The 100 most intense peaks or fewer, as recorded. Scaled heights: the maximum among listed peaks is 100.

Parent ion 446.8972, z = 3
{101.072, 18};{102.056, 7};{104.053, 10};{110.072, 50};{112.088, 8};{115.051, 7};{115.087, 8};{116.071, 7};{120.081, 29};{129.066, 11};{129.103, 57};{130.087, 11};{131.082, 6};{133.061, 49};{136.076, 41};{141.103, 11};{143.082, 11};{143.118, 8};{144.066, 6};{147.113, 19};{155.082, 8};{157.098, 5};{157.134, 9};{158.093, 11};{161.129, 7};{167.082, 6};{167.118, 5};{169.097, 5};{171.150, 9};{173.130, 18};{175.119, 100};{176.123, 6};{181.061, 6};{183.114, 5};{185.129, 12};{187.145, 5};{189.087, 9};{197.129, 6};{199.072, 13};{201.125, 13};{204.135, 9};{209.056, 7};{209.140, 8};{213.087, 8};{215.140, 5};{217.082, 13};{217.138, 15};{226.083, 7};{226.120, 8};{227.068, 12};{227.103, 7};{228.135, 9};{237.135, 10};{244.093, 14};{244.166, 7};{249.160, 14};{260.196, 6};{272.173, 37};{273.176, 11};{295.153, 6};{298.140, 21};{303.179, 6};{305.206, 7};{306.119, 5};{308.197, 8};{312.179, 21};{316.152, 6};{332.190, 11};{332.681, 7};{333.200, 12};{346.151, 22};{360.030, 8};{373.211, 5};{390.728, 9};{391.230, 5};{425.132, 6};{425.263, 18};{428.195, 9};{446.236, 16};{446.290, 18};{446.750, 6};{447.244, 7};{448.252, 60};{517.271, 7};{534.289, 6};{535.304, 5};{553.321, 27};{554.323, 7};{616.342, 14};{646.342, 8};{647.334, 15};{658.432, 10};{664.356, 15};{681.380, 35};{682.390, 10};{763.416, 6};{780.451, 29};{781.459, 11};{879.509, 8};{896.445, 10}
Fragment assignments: imm(Q) (101.072) | imm(H) (110.072) | imm(R-NH3) (112.088) | y1-NH3+ (158.093) | y1+ (175.119) | y1+ isotope (176.123) | b2-H2O+ (226.083) | b2-NH3+ (227.068) | b2+ (244.093) | y2-NH3+ (295.153) | internal DTV-H2O (298.140) | y2+ (312.179) | internal DTV (316.152) | y5-NH3++ (332.681) | y6++ (390.728) | y6++ isotope (391.230) | y3+ (425.263) | y4+ (553.321) | y4+ isotope (554.323) | y5-NH3+ (664.356) | y5+ (681.380) | y6-NH3+ (763.416) | y6+ (780.451) | y6+ isotope (781.459) | y7+ (879.509)
Ranking: {"DQDTVVQQLHR": "99%"}
PTMs: none
Mass error: +0.7 ppm
Matched intensity: 34%
Backbone bonds with an ion: 8 of 10
From protein: Chromatin remodelling complex ATPase chain ISW1 (crf4-1, Q7RXH5)
Position in protein: 378-388
Measured neutral mass: 1337.670 Da

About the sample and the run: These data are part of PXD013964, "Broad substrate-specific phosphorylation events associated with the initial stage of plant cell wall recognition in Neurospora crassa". Organism(s): Neurospora crassa. Conditions of this sample: strain: FGSC 2489; genotype: wild type; medium: Vogel's salts, pre-grown on 2% sucrose; treatment: D-xylose; dose: 2 mM; time: 2 minute. The digesting enzyme was trypsin. Source instrument: Q Exactive.